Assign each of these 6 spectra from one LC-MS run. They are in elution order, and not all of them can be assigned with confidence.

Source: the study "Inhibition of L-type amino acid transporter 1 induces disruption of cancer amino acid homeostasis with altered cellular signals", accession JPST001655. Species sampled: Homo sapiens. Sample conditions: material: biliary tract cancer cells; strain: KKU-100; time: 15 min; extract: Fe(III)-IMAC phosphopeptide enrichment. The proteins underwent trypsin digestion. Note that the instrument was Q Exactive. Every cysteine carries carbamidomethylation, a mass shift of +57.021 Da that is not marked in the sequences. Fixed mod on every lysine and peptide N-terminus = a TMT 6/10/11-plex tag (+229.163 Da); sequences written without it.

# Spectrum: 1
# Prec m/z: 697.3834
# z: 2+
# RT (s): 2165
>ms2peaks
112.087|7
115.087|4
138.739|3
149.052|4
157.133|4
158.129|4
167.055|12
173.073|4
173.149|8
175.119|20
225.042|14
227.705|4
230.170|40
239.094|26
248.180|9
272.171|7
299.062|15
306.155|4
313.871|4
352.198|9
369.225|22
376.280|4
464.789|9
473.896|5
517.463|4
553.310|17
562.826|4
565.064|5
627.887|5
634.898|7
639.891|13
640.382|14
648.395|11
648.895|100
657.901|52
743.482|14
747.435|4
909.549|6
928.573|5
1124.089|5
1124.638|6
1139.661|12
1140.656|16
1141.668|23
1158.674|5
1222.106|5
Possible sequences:
#1 SKS[Phospho]PSPPR (85%)
#2 S[Phospho]KSPSPPR (10%)
Modified residues: phosphorylation on S3
Formula: C52[13C]8H103N14[15N]2O19P
Calculated mass: 1392.7532 Da
Matched intensity: 25%
Precursor neutral mass: 1392.752 Da
What each peak is, taking the likeliest candidate: imm(R-NH3) at 112.087 | y1 at 175.119 | intact tag at 230.170 | y2 at 272.171 | y3-NH3 at 352.198 | y3 at 369.225 | y5 at 553.310 | p-H3PO4^2 at 648.395 | b3-H3PO4 at 743.482

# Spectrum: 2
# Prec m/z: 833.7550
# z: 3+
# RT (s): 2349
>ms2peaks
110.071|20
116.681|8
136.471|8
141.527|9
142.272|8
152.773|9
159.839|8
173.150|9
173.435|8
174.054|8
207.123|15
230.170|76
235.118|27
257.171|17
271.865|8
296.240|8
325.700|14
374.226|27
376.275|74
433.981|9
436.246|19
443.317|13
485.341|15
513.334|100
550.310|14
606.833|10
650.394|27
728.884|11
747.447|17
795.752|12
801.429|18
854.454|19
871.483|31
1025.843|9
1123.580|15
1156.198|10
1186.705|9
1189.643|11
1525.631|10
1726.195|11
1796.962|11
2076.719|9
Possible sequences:
#1 VRPSSDLNNSTGQS[Phospho]PHHK (60%)
#2 VRPSSDLNNST[Phospho]GQSPHHK (15%)
#3 VRPSSDLNNS[Phospho]TGQSPHHK (10%)
Precursor neutral mass: 2498.243 Da
What each peak is, taking the likeliest candidate: imm(H) at 110.071 | internal PH-CO at 207.123 | intact tag at 230.170 | internal PH at 235.118 | y2^2 at 257.171 | y3^2 at 325.700 | y4^2 at 374.226 | y1 at 376.275 | b6^2 at 436.246 | b2 at 485.341 | y2 at 513.334 | b9^2 at 606.833 | y3 at 650.394 | y4 at 747.447 | b6-NH3 at 854.454 | b6 at 871.483

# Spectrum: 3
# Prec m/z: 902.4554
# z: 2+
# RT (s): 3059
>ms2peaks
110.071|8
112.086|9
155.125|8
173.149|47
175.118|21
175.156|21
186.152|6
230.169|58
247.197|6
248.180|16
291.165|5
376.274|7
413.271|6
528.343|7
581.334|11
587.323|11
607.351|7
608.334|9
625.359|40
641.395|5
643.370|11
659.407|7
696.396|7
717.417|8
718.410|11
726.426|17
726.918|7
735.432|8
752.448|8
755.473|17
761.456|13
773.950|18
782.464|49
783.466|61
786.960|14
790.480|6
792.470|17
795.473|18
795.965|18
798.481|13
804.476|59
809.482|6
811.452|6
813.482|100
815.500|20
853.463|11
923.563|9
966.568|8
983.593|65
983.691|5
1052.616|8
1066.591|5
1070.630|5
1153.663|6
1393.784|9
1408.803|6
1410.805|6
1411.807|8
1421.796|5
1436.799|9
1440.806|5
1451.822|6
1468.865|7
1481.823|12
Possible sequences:
#1 S[Phospho]RTS[Phospho]PAPWKR (65%)
#2 S[Phospho]RT[Phospho]SPAPWKR (25%)
Precursor neutral mass: 1802.896 Da
What each peak is, taking the likeliest candidate: imm(R-NH3) at 112.086 | y1 at 175.118 | intact tag at 230.169 | y4-NH3 at 798.481 | y4 at 815.500 | p-H3PO4^2 at 853.463 | y6-NH3 at 966.568 | y6 at 983.593 | y7-H3PO4 at 1052.616 | y8-H3PO4 at 1153.663

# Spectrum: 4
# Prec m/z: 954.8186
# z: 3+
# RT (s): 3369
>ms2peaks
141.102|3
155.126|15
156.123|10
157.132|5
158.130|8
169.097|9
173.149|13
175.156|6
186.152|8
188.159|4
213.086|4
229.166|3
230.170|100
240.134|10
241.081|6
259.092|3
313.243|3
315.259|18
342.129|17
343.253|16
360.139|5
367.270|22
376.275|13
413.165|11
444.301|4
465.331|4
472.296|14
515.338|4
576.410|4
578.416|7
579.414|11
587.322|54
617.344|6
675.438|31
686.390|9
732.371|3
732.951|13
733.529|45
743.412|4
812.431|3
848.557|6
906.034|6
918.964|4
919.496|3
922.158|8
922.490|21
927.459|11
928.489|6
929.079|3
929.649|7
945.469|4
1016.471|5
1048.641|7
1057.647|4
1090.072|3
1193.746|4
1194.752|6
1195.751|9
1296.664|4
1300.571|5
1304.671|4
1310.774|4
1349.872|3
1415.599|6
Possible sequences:
#1 IEDVGS[Phospho]DEEDDSGKDKK (99%)
Modified residues: phosphorylation on S6
Formula: C106[13C]16H201N24[15N]4O47P
Calculated mass: 2861.4355 Da
Matched intensity: 64%
Precursor neutral mass: 2861.434 Da
What each peak is: intact tag at 230.170 | internal EE-H2O at 241.081 | internal EE at 259.092 | a1 at 315.259 | b1 at 343.253 | y2^2 at 367.270 | y1 at 376.275 | a2 at 444.301 | b2 at 472.296 | b3 at 587.322 | internal DSGK at 617.344 | y6^2 at 675.438 | b4 at 686.390 | y7^2 at 732.951 | y2 at 733.529 | b5 at 743.412 | b6-H3PO4 at 812.431 | y3 at 848.557 | p-H3PO4^3 at 922.158 | p-H3PO4^3 M+1 at 922.490 | b7-H3PO4 at 927.459 | b15-H3PO4^2 at 1016.471 | b10-H3PO4 at 1300.571 | y6 at 1349.872 | b11-H3PO4 at 1415.599

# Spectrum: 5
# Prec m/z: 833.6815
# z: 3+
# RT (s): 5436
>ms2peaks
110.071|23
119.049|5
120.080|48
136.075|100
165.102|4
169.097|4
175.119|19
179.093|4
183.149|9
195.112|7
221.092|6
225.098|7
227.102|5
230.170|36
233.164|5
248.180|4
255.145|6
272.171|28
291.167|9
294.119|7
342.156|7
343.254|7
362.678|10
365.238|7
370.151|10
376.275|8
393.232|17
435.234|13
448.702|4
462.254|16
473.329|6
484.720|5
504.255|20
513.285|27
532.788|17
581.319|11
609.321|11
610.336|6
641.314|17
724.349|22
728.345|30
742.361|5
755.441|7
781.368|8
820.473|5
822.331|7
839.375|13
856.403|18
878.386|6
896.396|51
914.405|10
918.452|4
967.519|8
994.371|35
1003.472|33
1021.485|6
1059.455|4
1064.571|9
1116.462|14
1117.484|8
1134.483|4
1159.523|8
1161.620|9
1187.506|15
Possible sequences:
#1 YS[Phospho]FDGDYGALFQSHS[Phospho]YPR (99%)
Modified residues: phosphorylation on S2 and phosphorylation on S15
Formula: C105[13C]4H150N25[15N]O38P2
Calculated mass: 2498.0184 Da
Matched intensity: 66%
Precursor neutral mass: 2498.023 Da
What each peak is: imm(H) at 110.071 | imm(F) at 120.080 | imm(Y) at 136.075 | y1 at 175.119 | internal YG at 221.092 | internal SH at 225.098 | intact tag at 230.170 | y2-NH3 at 255.145 | y2 at 272.171 | a1 at 365.238 | y5^2 at 370.151 | b1 at 393.232 | y3 at 435.234 | b2-H3PO4 at 462.254 | y4-H3PO4 at 504.255 | b3-H3PO4 at 609.321 | y5-H3PO4 at 641.314 | b4-H3PO4 at 724.349 | y6-H3PO4 at 728.345 | b5-H3PO4 at 781.368 | b4 at 822.331 | y7-H3PO4 at 856.403 | b6-H3PO4 at 896.396 | b6 at 994.371 | y8-H3PO4 at 1003.472 | b7-H3PO4 at 1059.455

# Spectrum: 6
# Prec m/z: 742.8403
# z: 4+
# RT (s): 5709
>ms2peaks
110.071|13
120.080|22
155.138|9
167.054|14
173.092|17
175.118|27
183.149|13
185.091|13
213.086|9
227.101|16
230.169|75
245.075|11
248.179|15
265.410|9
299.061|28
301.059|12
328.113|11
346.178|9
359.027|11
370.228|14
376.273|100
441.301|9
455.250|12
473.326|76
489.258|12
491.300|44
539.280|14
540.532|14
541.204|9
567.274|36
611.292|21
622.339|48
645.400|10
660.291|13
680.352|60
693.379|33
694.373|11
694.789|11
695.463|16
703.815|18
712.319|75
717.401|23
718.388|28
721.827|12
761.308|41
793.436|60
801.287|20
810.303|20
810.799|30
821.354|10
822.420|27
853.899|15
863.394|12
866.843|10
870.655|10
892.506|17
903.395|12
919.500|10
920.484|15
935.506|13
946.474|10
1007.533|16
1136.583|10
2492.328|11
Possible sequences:
#1 AS[Phospho]SARHS[Phospho]SEDSDITSLIEAMDK (30%)
#2 AS[Phospho]SARHSS[Phospho]EDSDITSLIEAMDK (25%)
#3 AS[Phospho]S[Phospho]ARHSSEDSDITSLIEAMDK (15%)
#4 something else (30%)
Precursor neutral mass: 2967.332 Da
What each peak is, taking the likeliest candidate: imm(H) at 110.071 | intact tag at 230.169 | b2-H3PO4 at 370.228 | y1 at 376.273 | y2 at 491.300 | b12^3 at 540.532 | y3 at 622.339 | b10-H3PO4^2 at 660.291 | y4 at 693.379 | b12-H3PO4^2 at 761.308 | b12-H2O^2 at 801.287 | b12^2 at 810.303 | b12^2 M+1 at 810.799 | y5 at 822.420 | b13^2 at 866.843 | y6 at 935.506